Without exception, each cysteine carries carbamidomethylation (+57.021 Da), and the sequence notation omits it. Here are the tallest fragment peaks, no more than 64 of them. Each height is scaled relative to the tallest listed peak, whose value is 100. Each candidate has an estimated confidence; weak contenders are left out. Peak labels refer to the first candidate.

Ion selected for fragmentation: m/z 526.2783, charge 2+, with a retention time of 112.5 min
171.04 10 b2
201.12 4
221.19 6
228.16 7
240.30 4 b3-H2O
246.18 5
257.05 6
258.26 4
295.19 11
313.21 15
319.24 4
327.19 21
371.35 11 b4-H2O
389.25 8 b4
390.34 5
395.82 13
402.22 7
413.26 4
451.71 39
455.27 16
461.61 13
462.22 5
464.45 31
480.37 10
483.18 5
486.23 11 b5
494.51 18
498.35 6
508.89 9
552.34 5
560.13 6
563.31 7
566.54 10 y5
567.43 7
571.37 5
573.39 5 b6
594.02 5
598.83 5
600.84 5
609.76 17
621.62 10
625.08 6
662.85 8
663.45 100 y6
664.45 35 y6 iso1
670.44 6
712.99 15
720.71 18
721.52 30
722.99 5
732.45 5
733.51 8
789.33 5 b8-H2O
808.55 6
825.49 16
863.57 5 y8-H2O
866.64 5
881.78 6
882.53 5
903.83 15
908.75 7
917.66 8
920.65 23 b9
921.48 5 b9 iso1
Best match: AVSMPSFSIL
Certainty: almost certain, 99%
PTMs: none
Molecular formula: C48H78N10O14S
Theoretical neutral mass: 1050.5420 Da
Precursor mass error: +0.1 ppm
Bond coverage: 5 of 9
Observed mass: 1050.542 Da
Specificity: one end was not made by the enzyme

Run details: Organism: Homo sapiens. Recorded for this sample: material: blood plasma, immunodepleted of 14 abundant proteins. The digestion used trypsin. Instrument: LTQ Orbitrap Elite; fragmentation: CID. Fragments were measured at unit resolution, so match them within 0.5 m/z.